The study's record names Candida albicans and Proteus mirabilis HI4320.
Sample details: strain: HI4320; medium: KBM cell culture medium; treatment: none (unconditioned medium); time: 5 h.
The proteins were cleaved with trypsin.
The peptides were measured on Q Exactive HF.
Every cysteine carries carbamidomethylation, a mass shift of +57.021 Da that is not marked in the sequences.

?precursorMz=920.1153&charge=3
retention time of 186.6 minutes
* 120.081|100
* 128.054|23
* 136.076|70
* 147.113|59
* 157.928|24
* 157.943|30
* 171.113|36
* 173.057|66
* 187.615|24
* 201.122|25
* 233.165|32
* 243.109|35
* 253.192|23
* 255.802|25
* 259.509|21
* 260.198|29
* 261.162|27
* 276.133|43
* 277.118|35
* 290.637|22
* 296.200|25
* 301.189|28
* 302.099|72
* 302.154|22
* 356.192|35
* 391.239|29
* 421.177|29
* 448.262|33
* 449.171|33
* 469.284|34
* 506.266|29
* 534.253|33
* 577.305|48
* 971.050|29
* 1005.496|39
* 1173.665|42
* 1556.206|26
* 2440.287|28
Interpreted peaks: 147.113 (y1 +K), 260.198 (y2 +L), 391.239 (y3 +M), 506.266 (y4 +D), 577.305 (y5 +A), 173.057 (b2 +GD), 302.099 (b3 +E), 449.171 (b4 +F), 421.177 (a4), 243.109 (internal GGQ), 356.192 (internal GQVA), 120.081 (imm(F))
Candidate: GDEFISSELFLLAAMESGGQVADMLK
Conf.: fairly confident
Alternative assignments: -
Theoretical neutral mass: 2757.3241 Da; Precursor mass error: -0.0 ppm; Backbone bonds with an ion: 8 of 25; Protein: Chaperone protein ClpB (clpB, B4EUX6); Location: 102-127; Protein's organism: Proteus mirabilis; Measured neutral mass: 2757.324 Da; Stretches of unproven order: G1-D2, I5-V21